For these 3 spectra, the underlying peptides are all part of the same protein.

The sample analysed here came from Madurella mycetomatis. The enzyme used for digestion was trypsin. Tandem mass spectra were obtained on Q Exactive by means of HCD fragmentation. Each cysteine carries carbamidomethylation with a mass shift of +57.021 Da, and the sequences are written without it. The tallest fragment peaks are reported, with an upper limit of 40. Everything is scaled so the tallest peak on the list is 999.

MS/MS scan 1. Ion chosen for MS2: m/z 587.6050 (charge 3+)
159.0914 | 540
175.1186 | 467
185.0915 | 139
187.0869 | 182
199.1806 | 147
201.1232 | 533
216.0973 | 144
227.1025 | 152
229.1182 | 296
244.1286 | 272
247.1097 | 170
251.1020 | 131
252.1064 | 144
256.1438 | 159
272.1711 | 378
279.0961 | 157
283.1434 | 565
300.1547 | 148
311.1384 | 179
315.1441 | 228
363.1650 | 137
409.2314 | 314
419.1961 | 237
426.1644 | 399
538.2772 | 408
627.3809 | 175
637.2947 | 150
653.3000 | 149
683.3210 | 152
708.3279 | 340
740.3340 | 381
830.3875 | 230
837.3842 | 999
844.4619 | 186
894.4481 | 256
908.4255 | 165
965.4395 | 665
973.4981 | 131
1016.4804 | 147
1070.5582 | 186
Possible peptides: {"FYDIAWGAPSDEHPR": 0.99}
Ions assigned: y1 at 175.1186; y2 at 272.1711; y3 at 409.2314; y4 at 538.2772; y5 at 653.3000; y6 at 740.3340; y7 at 837.3842; y7++ at 419.1961; y8 at 908.4255; y9 at 965.4395; b2 at 311.1384; b3 at 426.1644; a2 at 283.1434; PS internal at 185.0915; DI-CO internal at 201.1232; DI internal at 229.1182; YD-CO internal at 251.1020; YD internal at 279.0961; DIA internal at 300.1547; AWG internal at 315.1441; imm(W) at 159.0914

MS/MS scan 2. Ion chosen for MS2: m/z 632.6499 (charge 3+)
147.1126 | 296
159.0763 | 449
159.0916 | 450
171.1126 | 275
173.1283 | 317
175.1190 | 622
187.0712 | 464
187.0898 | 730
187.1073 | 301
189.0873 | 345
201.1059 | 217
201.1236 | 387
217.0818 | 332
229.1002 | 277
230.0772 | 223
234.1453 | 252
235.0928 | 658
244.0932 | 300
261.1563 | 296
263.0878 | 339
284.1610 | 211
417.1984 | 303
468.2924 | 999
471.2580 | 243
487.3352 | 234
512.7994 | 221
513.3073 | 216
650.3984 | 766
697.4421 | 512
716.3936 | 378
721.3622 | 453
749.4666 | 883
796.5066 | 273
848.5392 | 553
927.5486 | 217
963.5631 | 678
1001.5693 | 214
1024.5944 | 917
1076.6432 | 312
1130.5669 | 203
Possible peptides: {"DAGNWNDVPMVTKPPVR": 0.99}
Ions assigned: y1 at 175.1190; y4 at 468.2924; y6 at 697.4421; y7 at 796.5066; y8 at 927.5486; y9 at 1024.5944; y9++ at 512.7994; b2 at 187.0712; b3 at 244.0932; a2 at 159.0763; imm(W) at 159.0916

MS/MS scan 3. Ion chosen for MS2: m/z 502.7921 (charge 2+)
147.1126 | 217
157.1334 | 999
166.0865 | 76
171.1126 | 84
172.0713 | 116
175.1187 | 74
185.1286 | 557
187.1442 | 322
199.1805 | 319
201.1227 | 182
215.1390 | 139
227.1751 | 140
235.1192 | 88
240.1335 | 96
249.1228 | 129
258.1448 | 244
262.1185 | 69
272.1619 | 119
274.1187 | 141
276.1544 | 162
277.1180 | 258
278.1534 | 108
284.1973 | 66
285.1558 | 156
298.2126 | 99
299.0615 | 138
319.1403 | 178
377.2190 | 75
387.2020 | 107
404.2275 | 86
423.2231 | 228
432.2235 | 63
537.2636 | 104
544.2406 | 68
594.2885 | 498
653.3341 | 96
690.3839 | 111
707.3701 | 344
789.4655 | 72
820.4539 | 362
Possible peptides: {"AILLGNFEK": 0.99}
Ions assigned: y1 at 147.1126; y2 at 276.1544; y3 at 423.2231; y4 at 537.2636; y5 at 594.2885; y6 at 707.3701; y7 at 820.4539; b2 at 185.1286; b3 at 298.2126; y2-H2O at 258.1448; a2 at 157.1334; LG internal at 171.1126; GN internal at 172.0713; IL-CO internal at 199.1805; IL internal at 227.1751; FE-CO internal at 249.1228; NF internal at 262.1185; FE internal at 277.1180; LLG internal at 284.1973; LGN internal at 285.1558; GNF internal at 319.1403; LGNF internal at 432.2235

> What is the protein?
Protein transport protein SEC31 (MMYC01_205416, A0A175W258).

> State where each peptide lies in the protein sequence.
FYDIAWGAPSDEHPR (70-84), AILLGNFEK (559-567), DAGNWNDVPMVTKPPVR (913-929).

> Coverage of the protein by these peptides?
Covered: 41 of 1253 residues = 3%.